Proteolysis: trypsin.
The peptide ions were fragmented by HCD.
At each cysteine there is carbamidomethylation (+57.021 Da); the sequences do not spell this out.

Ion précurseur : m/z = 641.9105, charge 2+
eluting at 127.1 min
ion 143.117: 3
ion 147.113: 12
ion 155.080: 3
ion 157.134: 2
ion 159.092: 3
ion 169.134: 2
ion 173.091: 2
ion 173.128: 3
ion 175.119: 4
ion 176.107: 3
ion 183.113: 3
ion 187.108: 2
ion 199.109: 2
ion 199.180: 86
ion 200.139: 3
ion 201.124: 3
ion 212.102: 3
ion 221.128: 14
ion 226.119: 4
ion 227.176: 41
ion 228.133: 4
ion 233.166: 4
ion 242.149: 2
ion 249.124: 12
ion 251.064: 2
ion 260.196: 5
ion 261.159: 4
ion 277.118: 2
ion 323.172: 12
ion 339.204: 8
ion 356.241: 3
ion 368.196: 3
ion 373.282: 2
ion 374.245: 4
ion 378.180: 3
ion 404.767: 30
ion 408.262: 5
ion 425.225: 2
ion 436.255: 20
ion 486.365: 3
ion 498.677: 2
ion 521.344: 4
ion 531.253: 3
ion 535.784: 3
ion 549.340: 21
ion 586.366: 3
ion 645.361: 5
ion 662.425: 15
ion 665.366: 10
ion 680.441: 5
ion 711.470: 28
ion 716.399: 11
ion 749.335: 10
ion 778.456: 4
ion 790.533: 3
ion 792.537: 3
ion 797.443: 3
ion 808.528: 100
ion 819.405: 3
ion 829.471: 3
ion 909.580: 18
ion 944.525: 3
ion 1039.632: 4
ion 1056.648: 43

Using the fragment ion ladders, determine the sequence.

Precursor (2+) at m/z 641.9105: neutral mass 1281.806 Da.

Here is the y series, read from the C-terminus and starting from water plus a proton (19.018):
y1 147.113: +128.095 = K
y2 260.196: +113.083 = L/I
y3 373.282: +113.086 = L/I
y4 486.365: +113.083 = L/I
y6 711.470: +225.105 = possibly P + Q
y7 808.528: +97.058 = P
y8 909.580: +101.052 = T
y9 1056.648: +147.068 = F
MH+ minus the last y ion: 226.17 = a mass that would fit L/I + L/I

b ions, from the N-terminus, starting at a proton (1.007):
b2 227.176: +226.169 = a mass that would fit L/I + L/I
b3 374.245: +147.069 = F

What the steps support is [gap 226.169]FTP[gap 225.105]LLLK; they leave the rest open. Read L as L or I.

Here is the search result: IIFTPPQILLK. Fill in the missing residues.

226.169 = II (calculated 226.168)
225.105 = PQ (calculated 225.111)
Calculated mass 1281.806 Da; observed 1281.806 Da.

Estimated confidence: 99%
Peak labels: 147.113 is y1; 199.109 is internal-TP; 199.180 is a2; 221.128 is internal-FT-CO; 226.119 is internal-PQ; 227.176 is b2; 233.166 is internal-IF-CO; 242.149 is internal-QI; 249.124 is internal-FT; 260.196 is y2; 261.159 is internal-IF; 323.172 is internal-PPQ; 339.204 is internal-PQI; 356.241 is y6++; 373.282 is y3; 374.245 is b3; 404.767 is y7++; 436.255 is internal-PPQI; 486.365 is y4; 549.340 is internal-PPQIL; 662.425 is internal-PPQILL; 711.470 is y6; 808.528 is y7; 909.580 is y8; 1056.648 is y9